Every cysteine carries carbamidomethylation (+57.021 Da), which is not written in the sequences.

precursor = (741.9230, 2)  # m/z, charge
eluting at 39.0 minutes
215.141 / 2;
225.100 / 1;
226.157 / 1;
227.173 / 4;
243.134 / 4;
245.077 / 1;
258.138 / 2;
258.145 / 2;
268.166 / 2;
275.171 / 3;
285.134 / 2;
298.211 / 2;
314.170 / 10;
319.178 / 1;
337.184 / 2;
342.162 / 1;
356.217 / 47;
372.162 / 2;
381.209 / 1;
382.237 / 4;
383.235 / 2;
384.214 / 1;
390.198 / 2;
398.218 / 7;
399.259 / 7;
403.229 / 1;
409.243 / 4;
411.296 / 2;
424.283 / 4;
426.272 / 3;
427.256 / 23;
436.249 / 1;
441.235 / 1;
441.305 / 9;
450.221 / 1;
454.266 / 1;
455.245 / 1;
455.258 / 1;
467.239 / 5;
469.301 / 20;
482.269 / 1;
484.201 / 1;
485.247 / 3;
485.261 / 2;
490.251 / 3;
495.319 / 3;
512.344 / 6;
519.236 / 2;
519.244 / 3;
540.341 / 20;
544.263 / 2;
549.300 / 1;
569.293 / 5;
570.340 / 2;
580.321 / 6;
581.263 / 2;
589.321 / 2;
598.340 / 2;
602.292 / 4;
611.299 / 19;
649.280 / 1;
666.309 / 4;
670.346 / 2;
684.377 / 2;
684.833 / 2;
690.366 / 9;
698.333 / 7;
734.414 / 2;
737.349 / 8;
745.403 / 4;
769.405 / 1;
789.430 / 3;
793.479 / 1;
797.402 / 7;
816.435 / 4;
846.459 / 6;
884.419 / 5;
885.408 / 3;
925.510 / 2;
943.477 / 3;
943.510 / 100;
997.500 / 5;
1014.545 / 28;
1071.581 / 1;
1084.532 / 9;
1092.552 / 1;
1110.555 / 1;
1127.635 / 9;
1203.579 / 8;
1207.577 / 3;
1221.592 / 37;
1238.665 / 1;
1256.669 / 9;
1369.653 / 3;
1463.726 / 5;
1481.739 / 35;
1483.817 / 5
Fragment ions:
internal IE-CO 215.141
b2 227.173
internal IE 243.134
internal DE 245.077
internal GVT 258.145
internal ELA 314.170
b3 356.217
internal IELA 427.256
a4 441.305
internal PGVTV 454.266
b4 469.301
y4 490.251
a5 512.344
b5 540.341
internal PGVTVD 569.293
y5 589.321
y6 690.366
y7 789.430
b8 793.479
y8 846.459
y9-H2O 925.510
y9 943.510
y10 1014.545
y11 1127.635
y12-H2O 1238.665
y12 1256.669
Sequence: LIELAPGVTVDEVK
Match confidence: 0.99
Other contenders: none in contention
Modified residues: none | Elemental formula: C67H115N15O22 | Monoisotopic mass: 1481.8341 Da | Precursor mass error: -1.8 ppm | Explained intensity: 53% | Protein match: Succinyl-CoA:3-ketoacid-coenzyme A transferase subunit B (CCNA_00207, A0A0H3C682) | Location: 189-202 | Organism: Caulobacter vibrioides | Precursor neutral mass: 1481.831 Da | Stretches of unproven order: D11-K14
Probable second peptide in the scan: LFHSLFAFEDQK [z=2] - y2 275.171, y3 390.198, b3 398.218, b4 485.247, y4 519.236, y5 666.309, y6 737.349, b6 745.403, b7 816.435, y7 884.419, y8 997.500, y9 1084.532, b9 1092.552, b10 1207.577, y10 1221.592

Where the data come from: The sample material stems from Caulobacter vibrioides NA1000. Sample details: strain: NA1000; material: whole cells. The enzyme used for digestion was trypsin. Tandem mass spectra were obtained on timsTOF Pro.